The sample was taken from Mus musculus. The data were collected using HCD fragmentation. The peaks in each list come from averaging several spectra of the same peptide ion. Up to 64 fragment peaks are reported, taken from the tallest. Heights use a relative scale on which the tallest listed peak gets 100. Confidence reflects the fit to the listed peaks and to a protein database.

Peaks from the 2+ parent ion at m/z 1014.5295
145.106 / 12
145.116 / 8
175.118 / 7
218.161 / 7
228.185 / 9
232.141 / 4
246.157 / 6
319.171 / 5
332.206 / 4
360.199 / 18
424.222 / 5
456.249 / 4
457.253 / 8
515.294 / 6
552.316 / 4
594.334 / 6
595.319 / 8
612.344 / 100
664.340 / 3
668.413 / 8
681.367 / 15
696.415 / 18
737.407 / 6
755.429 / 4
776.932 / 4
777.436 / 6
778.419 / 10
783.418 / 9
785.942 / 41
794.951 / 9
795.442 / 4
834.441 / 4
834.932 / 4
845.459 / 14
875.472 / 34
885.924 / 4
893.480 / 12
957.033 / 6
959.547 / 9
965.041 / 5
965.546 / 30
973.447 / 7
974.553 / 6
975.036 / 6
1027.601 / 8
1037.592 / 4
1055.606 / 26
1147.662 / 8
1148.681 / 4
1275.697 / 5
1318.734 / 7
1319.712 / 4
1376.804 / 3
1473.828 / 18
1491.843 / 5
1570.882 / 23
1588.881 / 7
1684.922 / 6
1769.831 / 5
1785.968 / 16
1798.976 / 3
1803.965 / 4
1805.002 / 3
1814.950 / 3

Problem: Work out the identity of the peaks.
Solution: whole tag 145.106; y1 175.118; a1 218.161; y2 232.141; b1 246.157; y3 319.171; a2 332.206; b2 360.199; int. PPTQ 424.222; b3 457.253; y5 515.294; y6-H2O 594.334; y6-NH3 595.319; y6 612.344; y7-H3PO4 681.367; int. PPTQK(itraq4) 696.415; y8-H3PO4 778.419; b6 783.418; y14-H3PO4++ 785.942; y14++ 834.932; y9-H3PO4 875.472; parent-H3PO4++ 965.546; y9 973.447; a7 1027.601; b7-H2O 1037.592; b7 1055.606; y10-H3PO4 1147.662; y10-H3PO4 M+1 1148.681; b10-H3PO4 1318.734; y13-H3PO4 1473.828; y14-H3PO4 1570.882; y15-H3PO4 1684.922

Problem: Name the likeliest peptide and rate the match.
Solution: (itraq4)-TNPPTQK(itraq4)PPS(ph)PPVSGR
Reliability: confident

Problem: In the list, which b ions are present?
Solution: b1, b2, b3, b6 and b7.